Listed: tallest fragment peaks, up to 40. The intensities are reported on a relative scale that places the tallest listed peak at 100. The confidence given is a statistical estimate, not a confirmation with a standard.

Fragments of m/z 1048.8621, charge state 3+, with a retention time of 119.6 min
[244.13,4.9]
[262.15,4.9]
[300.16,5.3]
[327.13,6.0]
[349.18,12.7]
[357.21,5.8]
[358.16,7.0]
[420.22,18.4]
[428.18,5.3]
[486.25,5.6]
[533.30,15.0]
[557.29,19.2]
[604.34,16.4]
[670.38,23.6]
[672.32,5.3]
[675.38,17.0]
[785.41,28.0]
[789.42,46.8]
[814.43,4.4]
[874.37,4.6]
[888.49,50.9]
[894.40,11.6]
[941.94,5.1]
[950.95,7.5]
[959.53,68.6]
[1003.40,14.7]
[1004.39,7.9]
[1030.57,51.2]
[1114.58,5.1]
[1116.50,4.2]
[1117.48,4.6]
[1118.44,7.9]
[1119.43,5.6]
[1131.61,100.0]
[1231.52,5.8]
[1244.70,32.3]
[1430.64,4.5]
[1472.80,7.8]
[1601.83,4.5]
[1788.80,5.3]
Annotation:
* 244.13 = internal DK
* 262.15 = y2
* 300.16 = internal AID
* 327.13 = internal DPN
* 349.18 = y3
* 357.21 = b3
* 358.16 = internal LED
* 420.22 = y4
* 428.18 = internal PNDT
* 486.25 = b4
* 533.30 = y5
* 557.29 = b5
* 604.34 = y6
* 670.38 = b6
* 675.38 = y7
* 785.41 = b7
* 789.42 = y8
* 888.49 = y9
* 894.40 = b16²⁺
* 941.94 = b17-H2O²⁺
* 950.95 = b17²⁺
* 959.53 = y10
* 1030.57 = y11
* 1114.58 = y12-NH3
* 1131.61 = y12
* 1244.70 = y13
* 1430.64 = b13
* 1472.80 = y15
ID: IDKEAIDPNDTSMLEDLITAAVNAALASSR
How sure: firm, 99%
Competing matches: none in contention
Modified residues: none | Monoisotopic mass: 3143.5656 Da | Error: -0.4 ppm | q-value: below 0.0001 | Protein: Nucleoid-associated protein MXAN_1931 (MXAN_1931, Q1DAZ8) | Location: 56-85 | Observed mass: 3143.564 Da

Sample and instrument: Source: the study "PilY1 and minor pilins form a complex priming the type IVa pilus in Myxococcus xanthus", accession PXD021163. The specimen is from Myxococcus xanthus DK 1622. Sample conditions: strain: DK1622 derivative. The peptides come from proteins digested with trypsin. Acquisition instrument: Q Exactive.